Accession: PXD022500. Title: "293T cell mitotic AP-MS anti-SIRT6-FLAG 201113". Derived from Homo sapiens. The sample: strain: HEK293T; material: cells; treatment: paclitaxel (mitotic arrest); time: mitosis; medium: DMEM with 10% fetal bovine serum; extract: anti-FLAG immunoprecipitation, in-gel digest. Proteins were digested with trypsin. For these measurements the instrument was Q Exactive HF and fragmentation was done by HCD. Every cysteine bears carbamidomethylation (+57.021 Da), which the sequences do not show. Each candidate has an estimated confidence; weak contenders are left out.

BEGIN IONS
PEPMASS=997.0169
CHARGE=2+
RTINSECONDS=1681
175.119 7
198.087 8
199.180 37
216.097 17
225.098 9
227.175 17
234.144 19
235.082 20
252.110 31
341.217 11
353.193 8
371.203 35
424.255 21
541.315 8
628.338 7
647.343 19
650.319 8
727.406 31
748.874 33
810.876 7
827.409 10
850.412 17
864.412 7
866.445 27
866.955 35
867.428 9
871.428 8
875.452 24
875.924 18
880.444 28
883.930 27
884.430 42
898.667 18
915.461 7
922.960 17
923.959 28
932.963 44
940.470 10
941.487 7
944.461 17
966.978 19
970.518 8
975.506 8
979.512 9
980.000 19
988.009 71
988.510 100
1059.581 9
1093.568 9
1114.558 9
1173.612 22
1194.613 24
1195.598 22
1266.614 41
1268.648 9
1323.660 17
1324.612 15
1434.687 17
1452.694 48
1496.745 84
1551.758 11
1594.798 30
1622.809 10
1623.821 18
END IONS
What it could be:
  LLNTVEETTKDVSGLHSK, carrying a sodium ion in place of a proton (+21.982 Da) at an undetermined site: 90%
Source protein: Kinesin-like protein KIF11 (KIF11, P52732) | Protein positions: 499-516 | Neutral mass: 1992.019 Da
Peak annotations: internal-NT-H2O at 198.087, a2 at 199.180, internal-NT at 216.097, internal-HS at 225.098, b2 at 227.175, y2 at 234.144, b3 at 341.217, y3-H2O at 353.193, y3 at 371.203, b4-H2O at 424.255, y5 at 541.315, y6 at 628.338, y7 at 727.406, y8 at 864.412, b16-H2O^2 at 871.428, b16^2 at 880.444, y16^2 at 883.930, y16^2 M+1 at 884.430, b17^2 at 923.959, y17^2 at 940.470, precursor-H2O^2 at 988.009, precursor-NH3^2 at 988.510, y10 at 1093.568, y11 at 1194.613, b11 at 1266.614, y12 at 1323.660, b13-H2O at 1434.687, y14 at 1551.758, b15 at 1622.809, b15 M+1 at 1623.821